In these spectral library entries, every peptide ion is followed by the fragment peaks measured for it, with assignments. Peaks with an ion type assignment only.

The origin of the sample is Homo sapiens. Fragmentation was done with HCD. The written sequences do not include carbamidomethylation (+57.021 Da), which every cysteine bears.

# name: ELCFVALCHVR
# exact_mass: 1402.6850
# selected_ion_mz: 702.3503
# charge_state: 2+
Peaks
102.055:16% a1, 110.072:45% imm(H), 120.081:91% imm(F), 133.043:60% imm(C(cam)),
175.119:41% y1, 215.139:50% a2, 225.124:5% b2-H2O, 243.134:38% b2,
280.111:13% internal-CF-CO, 308.106:13% internal-CF, 385.154:43% b3-H2O, 403.163:25% b3,
407.176:4% internal-CFV, 411.243:4% y3, 532.223:6% b4-H2O, 571.276:37% y4,
581.280:20% y9++, 684.359:38% y5, 738.374:5% y6-NH3, 755.398:100% y6,
854.464:54% y7, 1001.539:50% y8, 1161.568:27% y9
Est. probability: 99%